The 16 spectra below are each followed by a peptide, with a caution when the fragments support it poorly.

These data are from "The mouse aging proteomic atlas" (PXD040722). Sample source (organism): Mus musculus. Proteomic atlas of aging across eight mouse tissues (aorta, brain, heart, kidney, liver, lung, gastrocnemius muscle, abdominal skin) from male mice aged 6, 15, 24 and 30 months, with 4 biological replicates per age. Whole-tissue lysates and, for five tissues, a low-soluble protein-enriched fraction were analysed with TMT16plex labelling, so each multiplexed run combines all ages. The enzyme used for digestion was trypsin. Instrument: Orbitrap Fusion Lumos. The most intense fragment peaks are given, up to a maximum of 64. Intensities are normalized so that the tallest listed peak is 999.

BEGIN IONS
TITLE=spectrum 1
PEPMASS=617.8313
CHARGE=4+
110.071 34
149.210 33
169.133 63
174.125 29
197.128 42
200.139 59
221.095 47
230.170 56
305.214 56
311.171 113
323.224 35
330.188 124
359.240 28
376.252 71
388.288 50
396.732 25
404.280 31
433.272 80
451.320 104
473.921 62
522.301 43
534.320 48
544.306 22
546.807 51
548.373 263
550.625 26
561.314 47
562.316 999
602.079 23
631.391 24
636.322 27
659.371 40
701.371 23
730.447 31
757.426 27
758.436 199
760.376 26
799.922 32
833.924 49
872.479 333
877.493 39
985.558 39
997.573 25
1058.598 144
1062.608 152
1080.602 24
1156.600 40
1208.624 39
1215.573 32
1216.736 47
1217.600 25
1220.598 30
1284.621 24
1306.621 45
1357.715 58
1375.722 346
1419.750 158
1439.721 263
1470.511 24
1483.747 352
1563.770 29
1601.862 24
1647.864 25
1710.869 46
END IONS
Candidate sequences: {"(+304.21)-AGEPVNIPADVTGLPM(+15.99)PK(+304.21) plus a calcium ion in place of two protons (+37.947 Da), site not determined": 0.80, "(+304.21)-AGEPVNIPADVTGLP(+15.99)MPK(+304.21) plus a calcium ion in place of two protons (+37.947 Da), site not determined": 0.10}
These differ only in where the modification sits.
Protein's organism: Mus musculus
Precursor neutral mass: 2467.296 Da
Fragment matches for the leading candidate: {"169.133": "internal PV-CO", "197.128": "internal PV", "305.214": "tag ion", "311.171": "internal PVN", "376.252": "b1", "396.732": "y4(2+)", "433.272": "b2", "451.320": "y1", "534.320": "a3", "544.306": "b3-H2O", "548.373": "y2", "562.316": "b3", "659.371": "b4", "758.436": "b5", "872.479": "b6", "985.558": "b7", "1306.621": "b10", "1419.750": "y11-CH4SO", "1483.747": "y11", "1563.770": "b13", "1710.869": "y13"}

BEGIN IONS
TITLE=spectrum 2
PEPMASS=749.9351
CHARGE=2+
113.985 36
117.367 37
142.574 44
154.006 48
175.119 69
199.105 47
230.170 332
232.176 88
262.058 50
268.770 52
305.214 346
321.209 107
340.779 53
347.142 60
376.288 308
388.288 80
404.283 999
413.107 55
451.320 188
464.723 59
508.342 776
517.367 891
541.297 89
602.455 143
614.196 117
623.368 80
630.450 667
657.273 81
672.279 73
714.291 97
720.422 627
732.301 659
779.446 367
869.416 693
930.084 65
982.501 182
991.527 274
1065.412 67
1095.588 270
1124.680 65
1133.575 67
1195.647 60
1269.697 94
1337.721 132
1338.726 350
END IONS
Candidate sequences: {"[+304.2071]-VLIC[+45.9877]PDGK[+304.2071]": 0.90}
Protein's organism: Mus musculus
Precursor neutral mass: 1497.856 Da
Fragment matches: {"305.214": "tag ion", "376.288": "a1", "404.283": "b1", "451.320": "y1", "508.342": "y2", "517.367": "b2", "602.455": "a3", "623.368": "y3", "630.450": "b3", "720.422": "y4", "779.446": "b4", "869.416": "y5", "982.501": "y6", "991.527": "b6", "1095.588": "y7"}

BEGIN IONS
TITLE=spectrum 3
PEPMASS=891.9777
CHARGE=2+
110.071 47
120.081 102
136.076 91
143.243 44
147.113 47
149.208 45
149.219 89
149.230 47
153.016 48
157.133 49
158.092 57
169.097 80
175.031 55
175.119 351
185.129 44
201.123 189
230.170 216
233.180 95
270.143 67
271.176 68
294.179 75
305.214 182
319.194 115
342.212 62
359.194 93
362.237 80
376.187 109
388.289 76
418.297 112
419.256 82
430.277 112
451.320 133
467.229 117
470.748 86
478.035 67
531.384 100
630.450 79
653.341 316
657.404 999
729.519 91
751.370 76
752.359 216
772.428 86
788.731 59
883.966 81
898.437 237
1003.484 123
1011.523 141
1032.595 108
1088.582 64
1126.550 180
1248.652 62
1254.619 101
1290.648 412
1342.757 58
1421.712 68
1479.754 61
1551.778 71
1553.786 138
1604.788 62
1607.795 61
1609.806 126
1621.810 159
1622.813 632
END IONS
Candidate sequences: {"(+304.21)-GNW(+15.99)GYLDQVAALR": 0.70, "something unlisted": 0.30}
Precursor neutral mass: 1781.941 Da
Fragment matches: {"136.076": "immonium Y", "158.092": "y1-NH3", "175.119": "y1", "271.176": "y2-NH3", "305.214": "tag ion", "342.212": "y3-NH3", "362.237": "b1", "430.277": "y4", "657.404": "y6", "772.428": "y7", "898.437": "b5", "1011.523": "b6", "1088.582": "y10-NH3", "1126.550": "b7", "1254.619": "b8", "1290.648": "y11-NH3", "1421.712": "y12"}

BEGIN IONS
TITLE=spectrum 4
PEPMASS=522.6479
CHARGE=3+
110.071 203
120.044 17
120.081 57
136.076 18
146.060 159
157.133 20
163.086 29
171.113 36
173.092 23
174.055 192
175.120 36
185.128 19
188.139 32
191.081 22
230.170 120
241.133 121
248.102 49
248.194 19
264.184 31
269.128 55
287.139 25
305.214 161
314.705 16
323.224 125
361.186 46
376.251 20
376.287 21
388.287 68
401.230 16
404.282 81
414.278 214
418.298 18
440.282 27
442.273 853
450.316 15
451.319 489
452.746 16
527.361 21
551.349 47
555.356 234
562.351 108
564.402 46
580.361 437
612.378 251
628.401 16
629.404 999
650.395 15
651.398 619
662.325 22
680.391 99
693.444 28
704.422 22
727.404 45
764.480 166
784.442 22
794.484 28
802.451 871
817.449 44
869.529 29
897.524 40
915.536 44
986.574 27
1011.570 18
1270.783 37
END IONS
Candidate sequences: {"(+304.21)-HLGW(+3.99)LAEK(+304.21)": 0.90}
Modified residues: a TMTpro tag on the N-terminus, oxidation to kynurenine on W4 and a TMTpro tag on K8
Calculated mass: 1564.9223 Da
Protein's organism: Mus musculus
Precursor neutral mass: 1564.922 Da
Fragment matches: {"110.071": "immonium H", "157.133": "internal LA-CO", "171.113": "internal LG", "185.128": "internal LA", "248.102": "internal GW(+3.99)", "305.214": "tag ion", "361.186": "internal LGW(+3.99)", "414.278": "a1", "442.273": "b1", "451.319": "y1", "527.361": "a2", "555.356": "b2", "562.351": "y2-H2O", "580.361": "y2", "612.378": "b3", "651.398": "y3", "764.480": "y4", "784.442": "b4-H2O", "802.451": "b4", "897.524": "b5-H2O", "915.536": "b5", "986.574": "b6", "1011.570": "y6"}

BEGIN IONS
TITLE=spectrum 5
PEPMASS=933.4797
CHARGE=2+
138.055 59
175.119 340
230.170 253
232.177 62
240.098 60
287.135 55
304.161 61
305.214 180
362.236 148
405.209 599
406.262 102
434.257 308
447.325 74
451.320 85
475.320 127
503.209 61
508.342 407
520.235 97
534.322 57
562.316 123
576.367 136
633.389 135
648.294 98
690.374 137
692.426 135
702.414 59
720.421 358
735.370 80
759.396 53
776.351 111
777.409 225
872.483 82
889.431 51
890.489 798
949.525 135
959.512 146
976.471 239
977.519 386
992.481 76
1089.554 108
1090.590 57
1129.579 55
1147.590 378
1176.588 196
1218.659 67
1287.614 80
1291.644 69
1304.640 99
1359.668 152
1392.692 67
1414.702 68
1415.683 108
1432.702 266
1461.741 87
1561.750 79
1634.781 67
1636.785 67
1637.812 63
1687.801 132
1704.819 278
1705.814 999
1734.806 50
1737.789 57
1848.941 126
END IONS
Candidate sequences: {"(+304.21)-EQQSISLQQDTER": 0.99}
Modified residues: a TMTpro tag on the N-terminus
Calculated mass: 1864.9451 Da
Precursor neutral mass: 1864.945 Da
Fragment matches: {"175.119": "y1", "287.135": "y2-NH3", "304.161": "y2", "305.214": "tag ion", "405.209": "y3", "406.262": "a1", "434.257": "b1", "503.209": "y4-NH3", "520.235": "y4", "534.322": "a2", "562.316": "b2", "648.294": "y5", "690.374": "b3", "759.396": "b4-H2O", "776.351": "y6", "777.409": "b4", "872.483": "b5-H2O", "889.431": "y7", "890.489": "b5", "949.525": "a6", "959.512": "b6-H2O", "976.471": "y8", "977.519": "b6", "1089.554": "y9", "1176.588": "y10", "1218.659": "b8", "1287.614": "y11-NH3", "1304.640": "y11", "1414.702": "y12-H2O", "1415.683": "y12-NH3", "1432.702": "y12", "1461.741": "b10"}

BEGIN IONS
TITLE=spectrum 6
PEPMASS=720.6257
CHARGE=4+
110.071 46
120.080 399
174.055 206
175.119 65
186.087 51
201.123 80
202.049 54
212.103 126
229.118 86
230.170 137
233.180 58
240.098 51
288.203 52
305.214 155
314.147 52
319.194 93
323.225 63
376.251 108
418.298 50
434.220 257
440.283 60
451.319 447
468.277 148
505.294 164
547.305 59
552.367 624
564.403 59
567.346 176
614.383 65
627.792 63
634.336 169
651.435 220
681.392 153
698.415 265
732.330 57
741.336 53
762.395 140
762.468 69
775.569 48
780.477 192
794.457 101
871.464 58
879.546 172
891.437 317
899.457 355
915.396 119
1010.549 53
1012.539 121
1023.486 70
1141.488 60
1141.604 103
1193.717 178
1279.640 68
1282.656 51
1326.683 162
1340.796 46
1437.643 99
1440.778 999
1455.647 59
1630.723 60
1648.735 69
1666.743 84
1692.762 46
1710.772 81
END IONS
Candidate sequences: {"(+304.21)-AEEQEPELTSTPNFVVEVTK(+304.21) with an aluminium ion in place of three protons (+23.958 Da) (unlocalised)": 0.90}
Protein's organism: Mus musculus
Precursor neutral mass: 2878.474 Da
Fragment matches: {"120.080": "immonium F", "305.214": "tag ion", "376.251": "b1", "451.319": "y1", "505.294": "b2", "552.367": "y2", "634.336": "b3", "651.435": "y3", "762.395": "b4", "762.468": "y4-H2O", "780.477": "y4", "879.546": "y5", "891.437": "b5", "1141.488": "b7"}

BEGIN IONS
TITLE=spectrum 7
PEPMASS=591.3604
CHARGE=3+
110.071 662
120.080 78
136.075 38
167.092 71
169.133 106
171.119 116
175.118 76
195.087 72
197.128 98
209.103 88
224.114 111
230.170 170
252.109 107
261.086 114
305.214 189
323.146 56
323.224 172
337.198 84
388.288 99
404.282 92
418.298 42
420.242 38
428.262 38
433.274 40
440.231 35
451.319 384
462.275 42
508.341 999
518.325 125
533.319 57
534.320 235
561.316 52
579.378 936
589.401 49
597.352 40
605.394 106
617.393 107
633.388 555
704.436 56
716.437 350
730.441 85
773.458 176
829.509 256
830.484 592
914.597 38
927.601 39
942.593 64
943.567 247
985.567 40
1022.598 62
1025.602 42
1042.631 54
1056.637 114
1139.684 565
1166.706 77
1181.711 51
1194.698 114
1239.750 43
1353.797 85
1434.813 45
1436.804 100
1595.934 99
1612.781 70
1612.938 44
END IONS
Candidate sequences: none found
Precursor neutral mass: 1771.059 Da

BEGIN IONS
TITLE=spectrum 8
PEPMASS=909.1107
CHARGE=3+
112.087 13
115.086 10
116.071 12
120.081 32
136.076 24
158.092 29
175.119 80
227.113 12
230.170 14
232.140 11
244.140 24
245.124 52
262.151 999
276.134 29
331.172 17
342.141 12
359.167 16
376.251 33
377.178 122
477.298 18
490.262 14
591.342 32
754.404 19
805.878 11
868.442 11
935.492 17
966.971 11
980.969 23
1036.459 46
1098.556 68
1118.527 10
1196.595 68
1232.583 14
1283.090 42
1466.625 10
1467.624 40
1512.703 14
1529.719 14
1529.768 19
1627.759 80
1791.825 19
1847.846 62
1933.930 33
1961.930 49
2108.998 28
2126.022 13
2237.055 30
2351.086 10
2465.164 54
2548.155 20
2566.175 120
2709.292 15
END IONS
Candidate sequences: {"(+304.21)-ATNYNRGDQSTDYGIFQIN(+0.98)SR": 0.99}
Modified residues: a TMTpro tag on the N-terminus and deamidation on N19
Calculated mass: 2724.3064 Da
Protein's organism: Mus musculus
Precursor neutral mass: 2724.310 Da
Fragment matches: {"112.087": "immonium R-NH3", "120.081": "immonium F", "136.076": "immonium Y", "158.092": "y1-NH3", "175.119": "y1", "244.140": "y2-H2O", "245.124": "y2-NH3", "262.151": "y2", "276.134": "internal FQ", "359.167": "y3-H2O", "376.251": "b1", "377.178": "y3", "477.298": "b2", "490.262": "y4", "591.342": "b3", "754.404": "b4", "805.878": "b12-NH3(2+)", "868.442": "b5", "935.492": "y8", "980.969": "b15(2+)", "1098.556": "y9", "1118.527": "b17(2+)", "1196.595": "b8", "1232.583": "b19(2+)", "1512.703": "y13-NH3", "1529.719": "y13", "1627.759": "b12", "1847.846": "b14"}

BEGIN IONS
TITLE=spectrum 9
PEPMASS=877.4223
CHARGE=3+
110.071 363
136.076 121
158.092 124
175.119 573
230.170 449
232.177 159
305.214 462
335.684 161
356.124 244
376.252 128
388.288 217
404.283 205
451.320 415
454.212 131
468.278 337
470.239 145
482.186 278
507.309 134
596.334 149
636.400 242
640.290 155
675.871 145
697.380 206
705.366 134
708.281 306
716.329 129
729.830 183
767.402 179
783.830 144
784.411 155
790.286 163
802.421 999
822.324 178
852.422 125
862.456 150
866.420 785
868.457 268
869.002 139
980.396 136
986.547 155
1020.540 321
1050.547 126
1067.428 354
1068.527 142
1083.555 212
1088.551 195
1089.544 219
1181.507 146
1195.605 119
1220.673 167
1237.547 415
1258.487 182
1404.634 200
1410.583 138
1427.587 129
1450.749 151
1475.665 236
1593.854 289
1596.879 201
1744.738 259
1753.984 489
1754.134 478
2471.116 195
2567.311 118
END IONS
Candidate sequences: {"[+304.2071]-C[+45.9877]K[+304.2071]PGYW[+3.9949]GLSASNPEGC[+45.9877]TR": 0.40, "something unlisted": 0.60}
Precursor neutral mass: 2629.245 Da
Fragment matches: {"136.076": "immonium Y", "158.092": "y1-NH3", "175.119": "y1", "305.214": "tag ion", "454.212": "b1", "482.186": "y4", "708.281": "y6", "822.324": "y7", "980.396": "y9", "1067.428": "y10", "1410.583": "y13-NH3", "1450.749": "b7", "1744.738": "y16"}

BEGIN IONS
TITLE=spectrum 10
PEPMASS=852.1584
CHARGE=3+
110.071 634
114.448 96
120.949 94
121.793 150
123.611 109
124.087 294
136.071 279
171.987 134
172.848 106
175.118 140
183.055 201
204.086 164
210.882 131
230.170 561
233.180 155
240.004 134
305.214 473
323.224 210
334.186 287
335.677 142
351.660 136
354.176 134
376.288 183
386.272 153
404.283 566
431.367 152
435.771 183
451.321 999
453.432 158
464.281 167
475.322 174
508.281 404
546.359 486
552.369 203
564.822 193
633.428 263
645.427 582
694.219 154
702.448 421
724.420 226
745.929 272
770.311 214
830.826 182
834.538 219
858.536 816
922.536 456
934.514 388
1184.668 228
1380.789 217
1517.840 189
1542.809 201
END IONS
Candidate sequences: {"(+304.21)-VAAVGPAGAGEPVHLPQM(+15.99)VK(+304.21) via the M+2 peak": 0.90, "(+304.21)-VAAVGPAGAGEPVHLP(+15.99)QMVK(+304.21) via the M+2 peak": 0.10}
These differ only in where the modification sits.
Modified residues: a TMTpro tag on the N-terminus, oxidation on M18 and a TMTpro tag on K20
Calculated mass: 2551.4442 Da
Protein's organism: Mus musculus
Precursor neutral mass: 2553.453 Da (M+2 peak)
Fragment matches for the leading candidate: {"110.071": "immonium H", "305.214": "tag ion", "334.186": "internal PVH", "354.176": "internal PAGAG", "376.288": "a1", "404.283": "b1", "451.321": "y1", "475.322": "b2", "546.359": "b3", "633.428": "y3-CH4SO", "645.427": "b4", "702.448": "b5", "858.536": "y5-CH4SO", "922.536": "y5", "1184.668": "b11", "1380.789": "b13", "1517.840": "b14"}

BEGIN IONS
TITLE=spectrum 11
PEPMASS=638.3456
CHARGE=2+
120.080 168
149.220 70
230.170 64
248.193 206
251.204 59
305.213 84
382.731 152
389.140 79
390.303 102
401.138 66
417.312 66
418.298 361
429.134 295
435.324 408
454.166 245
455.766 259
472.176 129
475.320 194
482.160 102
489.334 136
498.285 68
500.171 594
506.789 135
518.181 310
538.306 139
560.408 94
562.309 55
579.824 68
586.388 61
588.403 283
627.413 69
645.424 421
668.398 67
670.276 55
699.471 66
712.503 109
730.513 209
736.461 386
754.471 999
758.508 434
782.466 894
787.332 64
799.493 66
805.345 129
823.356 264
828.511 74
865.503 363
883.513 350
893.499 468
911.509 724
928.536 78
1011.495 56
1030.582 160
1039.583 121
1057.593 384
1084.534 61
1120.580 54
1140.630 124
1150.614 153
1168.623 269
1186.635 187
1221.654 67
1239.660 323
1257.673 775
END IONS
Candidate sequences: {"(+304.21)-LGLGLEFQA, carrying an aluminium ion in place of three protons (+23.958 Da) at an undetermined site": 0.90}
Protein's organism: Mus musculus
Precursor neutral mass: 1274.677 Da
Fragment matches: {"120.080": "immonium F", "305.213": "tag ion", "390.303": "a1", "418.298": "b1", "429.134": "internal E(+23.96)FQ", "475.320": "b2", "500.171": "y4-H2O", "518.181": "y4", "560.408": "a3", "588.403": "b3", "627.413": "b4-H2O", "645.424": "b4", "670.276": "y6-H2O", "730.513": "a5", "758.508": "b5", "883.513": "a6", "893.499": "b6-H2O", "911.509": "b6", "1168.623": "b8-H2O", "1186.635": "b8"}

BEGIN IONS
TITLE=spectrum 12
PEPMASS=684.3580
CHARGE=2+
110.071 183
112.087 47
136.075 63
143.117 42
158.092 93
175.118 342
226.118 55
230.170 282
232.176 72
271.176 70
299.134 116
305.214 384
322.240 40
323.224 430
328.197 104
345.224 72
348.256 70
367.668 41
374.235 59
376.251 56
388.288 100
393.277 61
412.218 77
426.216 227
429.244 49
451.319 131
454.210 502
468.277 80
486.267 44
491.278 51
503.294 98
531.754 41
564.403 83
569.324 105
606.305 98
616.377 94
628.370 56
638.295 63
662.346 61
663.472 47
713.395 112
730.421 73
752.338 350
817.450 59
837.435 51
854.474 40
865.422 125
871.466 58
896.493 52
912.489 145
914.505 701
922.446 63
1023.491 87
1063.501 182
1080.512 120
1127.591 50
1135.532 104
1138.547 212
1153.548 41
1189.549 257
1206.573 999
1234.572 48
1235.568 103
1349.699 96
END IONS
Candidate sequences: {"[+304.2071]-C[+45.9877]PSNLGTGLR": 0.90}
Precursor neutral mass: 1366.701 Da
Fragment matches: {"112.087": "immonium R-NH3", "158.092": "y1-NH3", "175.118": "y1", "271.176": "y2-NH3", "299.134": "internal PSN", "305.214": "tag ion", "328.197": "y3-NH3", "345.224": "y3", "412.218": "internal PSNL", "426.216": "a1", "429.244": "y4-NH3", "454.210": "b1", "486.267": "y5-NH3", "503.294": "y5", "616.377": "y6", "638.295": "b3", "713.395": "y7-NH3", "730.421": "y7", "752.338": "b4", "817.450": "y8", "865.422": "b5", "896.493": "y9-H2O", "914.505": "y9", "922.446": "b6", "1023.491": "b7", "1080.512": "b8"}

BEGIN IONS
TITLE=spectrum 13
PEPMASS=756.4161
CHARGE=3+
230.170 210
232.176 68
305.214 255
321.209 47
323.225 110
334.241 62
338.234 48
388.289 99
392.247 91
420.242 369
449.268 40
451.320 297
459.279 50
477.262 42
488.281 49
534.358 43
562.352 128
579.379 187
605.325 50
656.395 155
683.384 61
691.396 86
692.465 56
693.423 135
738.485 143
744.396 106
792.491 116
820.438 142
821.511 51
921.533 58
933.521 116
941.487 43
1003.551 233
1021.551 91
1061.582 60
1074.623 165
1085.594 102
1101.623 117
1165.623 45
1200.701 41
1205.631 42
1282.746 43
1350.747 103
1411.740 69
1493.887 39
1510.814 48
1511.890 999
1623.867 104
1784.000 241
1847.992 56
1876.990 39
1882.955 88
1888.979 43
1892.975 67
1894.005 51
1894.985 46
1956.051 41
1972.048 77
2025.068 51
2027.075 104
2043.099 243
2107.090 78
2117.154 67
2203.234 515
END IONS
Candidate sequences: {"(+304.21)-N(+0.98)GQRLEVPM(+15.99)EVNQK(+304.21)": 0.85, "(+304.21)-N(+0.98)GQRLEVP(+15.99)MEVNQK(+304.21)": 0.15}
These differ only in where the modification sits.
Modified residues: a TMTpro tag on the N-terminus, deamidation on N1, oxidation on M9 and a TMTpro tag on K14
Calculated mass: 2266.2237 Da
Protein's organism: Mus musculus
Precursor neutral mass: 2266.226 Da
Fragment matches for the leading candidate: {"305.214": "tag ion", "392.247": "a1", "420.242": "b1", "449.268": "a2", "451.320": "y1", "477.262": "b2", "562.352": "y2-NH3", "579.379": "y2", "605.325": "b3", "693.423": "y3", "744.396": "b4-NH3", "792.491": "y4", "921.533": "y5", "1003.551": "b6", "1085.594": "b7-NH3", "1101.623": "y7-CH4SO", "1165.623": "y7", "1510.814": "b11-CH4SO", "1784.000": "y13-CH4SO", "1847.992": "y13"}

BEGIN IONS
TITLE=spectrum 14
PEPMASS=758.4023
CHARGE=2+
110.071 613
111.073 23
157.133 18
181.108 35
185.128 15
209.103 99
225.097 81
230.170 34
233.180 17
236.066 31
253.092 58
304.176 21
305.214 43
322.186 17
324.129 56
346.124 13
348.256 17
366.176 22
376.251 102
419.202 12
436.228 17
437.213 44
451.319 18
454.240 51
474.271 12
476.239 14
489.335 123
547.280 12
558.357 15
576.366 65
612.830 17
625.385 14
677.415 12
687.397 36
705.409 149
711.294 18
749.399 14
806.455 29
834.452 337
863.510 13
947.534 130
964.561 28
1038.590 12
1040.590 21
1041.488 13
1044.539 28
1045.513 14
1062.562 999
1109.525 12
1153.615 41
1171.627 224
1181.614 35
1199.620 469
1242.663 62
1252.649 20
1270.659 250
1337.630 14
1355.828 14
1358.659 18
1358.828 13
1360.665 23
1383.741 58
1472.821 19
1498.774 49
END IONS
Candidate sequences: {"(+304.21)-AISEELDHALN": 0.99}
Modified residues: a TMTpro tag on the N-terminus
Calculated mass: 1514.7901 Da
Protein's organism: Mus musculus
Precursor neutral mass: 1514.790 Da
Fragment matches: {"110.071": "immonium H", "111.073": "immonium H isotope", "157.133": "internal AL-CO", "181.108": "internal HA-CO", "185.128": "internal AL", "209.103": "internal HA", "225.097": "internal DH-CO", "253.092": "internal DH", "305.214": "tag ion", "322.186": "internal HAL", "324.129": "internal DHA", "346.124": "internal SEE", "348.256": "a1", "366.176": "internal LDH", "376.251": "b1", "436.228": "y4-H2O", "437.213": "y4-NH3", "454.240": "y4", "489.335": "b2", "558.357": "b3-H2O", "576.366": "b3", "677.415": "a4", "687.397": "b4-H2O", "705.409": "b4", "749.399": "precursor-H2O(2+)", "806.455": "a5", "834.452": "b5", "947.534": "b6", "1062.562": "b7", "1171.627": "a8", "1181.614": "b8-H2O", "1199.620": "b8", "1242.663": "a9", "1252.649": "b9-H2O", "1270.659": "b9", "1383.741": "b10"}

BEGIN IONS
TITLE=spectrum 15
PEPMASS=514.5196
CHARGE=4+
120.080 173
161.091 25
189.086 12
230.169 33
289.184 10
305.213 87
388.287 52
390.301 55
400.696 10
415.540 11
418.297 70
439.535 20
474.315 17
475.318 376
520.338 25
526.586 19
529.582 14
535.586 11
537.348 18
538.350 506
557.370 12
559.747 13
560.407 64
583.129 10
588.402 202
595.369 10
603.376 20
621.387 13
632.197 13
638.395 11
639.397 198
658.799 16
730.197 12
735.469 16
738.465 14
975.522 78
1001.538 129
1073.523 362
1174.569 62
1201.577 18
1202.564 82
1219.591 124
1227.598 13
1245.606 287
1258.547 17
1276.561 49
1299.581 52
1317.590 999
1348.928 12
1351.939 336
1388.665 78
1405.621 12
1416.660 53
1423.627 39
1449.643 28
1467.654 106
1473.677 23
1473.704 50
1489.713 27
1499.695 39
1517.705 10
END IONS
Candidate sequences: {"(+304.21)-IGIFGQDEDVTSK(+304.21) plus a calcium ion in place of two protons (+37.947 Da), site not determined": 0.90}
Protein's organism: Mus musculus
Precursor neutral mass: 2054.049 Da
Fragment matches: {"120.080": "immonium F", "161.091": "internal TS-CO", "189.086": "internal TS", "305.213": "tag ion", "390.301": "a1", "418.297": "b1", "475.318": "b2", "520.338": "y2-H2O", "538.350": "y2", "559.747": "y7-NH3(2+)", "560.407": "a3", "588.402": "b3", "621.387": "y3-H2O", "639.397": "y3", "735.469": "b4", "738.465": "y4", "1073.523": "b7", "1174.569": "a8", "1202.564": "b8", "1299.581": "b9-H2O", "1317.590": "b9", "1388.665": "a10", "1416.660": "b10", "1449.643": "y10-H2O", "1467.654": "y10", "1489.713": "a11", "1499.695": "b11-H2O", "1517.705": "b11"}

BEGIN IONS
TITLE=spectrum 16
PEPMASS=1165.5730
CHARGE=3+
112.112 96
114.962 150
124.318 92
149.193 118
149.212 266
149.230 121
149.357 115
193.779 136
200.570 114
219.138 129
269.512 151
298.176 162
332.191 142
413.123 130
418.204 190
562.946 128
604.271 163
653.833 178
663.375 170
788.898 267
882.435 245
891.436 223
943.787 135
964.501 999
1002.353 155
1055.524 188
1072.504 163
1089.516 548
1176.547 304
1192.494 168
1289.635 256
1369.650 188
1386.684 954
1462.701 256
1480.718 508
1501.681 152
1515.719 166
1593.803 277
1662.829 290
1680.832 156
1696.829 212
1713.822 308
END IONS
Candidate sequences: {"(+304.21)-RSN(+0.98)SVDTGPSSSLSTPTEPLSPTSSLGEERN": 0.90}
Modified residues: a TMTpro tag on the N-terminus and deamidation on N3
Calculated mass: 3493.6981 Da
Protein's organism: Mus musculus
Precursor neutral mass: 3493.697 Da
Fragment matches: {"298.176": "internal PLS", "332.191": "b3(2+)", "418.204": "y3", "604.271": "y5", "653.833": "b10(2+)", "663.375": "b3", "788.898": "b13-NH3(2+)", "882.435": "b15-H2O(2+)", "964.501": "b6", "1089.516": "y10", "1176.547": "y11", "1289.635": "y12", "1369.650": "y13-NH3", "1386.684": "y13", "1462.701": "b12-H2O", "1480.718": "b12", "1515.719": "y14", "1593.803": "b13", "1662.829": "b14-H2O", "1680.832": "b14", "1713.822": "y16"}